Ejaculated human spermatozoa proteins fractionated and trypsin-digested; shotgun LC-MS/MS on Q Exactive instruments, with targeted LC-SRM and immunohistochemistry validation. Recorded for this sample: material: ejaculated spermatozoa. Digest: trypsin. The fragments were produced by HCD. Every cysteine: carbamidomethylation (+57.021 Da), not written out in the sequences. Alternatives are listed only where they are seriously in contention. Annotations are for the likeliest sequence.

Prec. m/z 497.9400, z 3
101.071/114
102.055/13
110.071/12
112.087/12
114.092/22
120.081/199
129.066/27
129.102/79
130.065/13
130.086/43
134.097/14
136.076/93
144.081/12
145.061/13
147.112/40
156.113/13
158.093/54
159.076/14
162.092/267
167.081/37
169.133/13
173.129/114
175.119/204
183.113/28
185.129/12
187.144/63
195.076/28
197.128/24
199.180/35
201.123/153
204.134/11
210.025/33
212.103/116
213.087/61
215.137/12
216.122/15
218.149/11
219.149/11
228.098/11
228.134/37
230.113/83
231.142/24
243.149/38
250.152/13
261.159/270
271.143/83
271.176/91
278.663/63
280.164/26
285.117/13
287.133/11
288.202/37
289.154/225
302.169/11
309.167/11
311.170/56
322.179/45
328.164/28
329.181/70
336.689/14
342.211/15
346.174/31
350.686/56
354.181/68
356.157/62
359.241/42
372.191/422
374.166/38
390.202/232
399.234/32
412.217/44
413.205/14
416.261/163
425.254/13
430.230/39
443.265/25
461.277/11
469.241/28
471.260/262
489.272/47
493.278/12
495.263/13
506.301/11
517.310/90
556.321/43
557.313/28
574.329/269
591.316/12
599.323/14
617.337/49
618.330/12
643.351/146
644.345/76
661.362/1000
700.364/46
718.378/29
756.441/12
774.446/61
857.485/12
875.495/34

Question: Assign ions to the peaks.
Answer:
| m/z | ion |
|---|---|
| 175.119 | y1 +R |
| 288.202 | y2 +L |
| 359.241 | y3 +A |
| 416.261 | y4 +G |
| 517.310 | y5 +T |
| 574.329 | y6 +G |
| 661.362 | y7 +S |
| 774.446 | y8 +I |
| 875.495 | y9 +T |
| 289.154 | b2 +[Acetyl]-FV |
| 390.202 | b3 +T |
| 489.272 | b4 +V |
| 718.378 | b6 +QT |
| 158.093 | y1-NH3 |
| 271.176 | y2-NH3 |
| 342.211 | y3-NH3 |
| 399.234 | y4-NH3 |
| 250.152 | y5-H2O 2+ |
| 556.321 | y6-H2O |
| 278.663 | y6-H2O 2+ |
| 643.351 | y7-H2O |
| 322.179 | y7-H2O 2+ |
| 756.441 | y8-H2O |
| 857.485 | y9-H2O |
| 493.278 | y10-H2O 2+ |
| 271.143 | b2-H2O |
| 372.191 | b3-H2O |
| 471.260 | b4-H2O |
| 599.323 | b5-H2O |
| 700.364 | b6-H2O |
| 162.092 | a1 |
| 261.159 | a2 |
| 461.277 | a4 |
| 129.066 | internal-GA |
| 145.061 | internal-SG |
| 159.076 | internal-GT |
| 173.129 | internal-VT-CO |
| 183.113 | internal-VT-H2O |
| 185.129 | internal-AL |
| 187.144 | internal-TI-CO |
| 197.128 | internal-TI-H2O |
| 201.123 | internal-VT |
| 212.103 | internal-QT-H2O |
| 215.137 | internal-TI |
| 228.134 | internal-VQ |
| 230.113 | internal-QT |
| 287.133 | internal-GTGA |
| 302.169 | internal-TIS |
| 311.170 | internal-TVQ-H2O |
| 329.181 | internal-TVQ |
| 430.230 | internal-TVQT |
| 101.071 | Q immonium |
| 112.087 | R-NH3 immonium |
| 120.081 | F immonium |

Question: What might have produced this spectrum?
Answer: [Acetyl]-FVTVQTISGTGALR (prob. 0.90)

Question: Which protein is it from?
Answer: Aspartate aminotransferase, mitochondrial (GOT2, P00505), residues 126 to 139.

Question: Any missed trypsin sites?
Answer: It has none.

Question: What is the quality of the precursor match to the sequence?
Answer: Referenced to the computed m/z of 497.9437, the error is -7.4 ppm.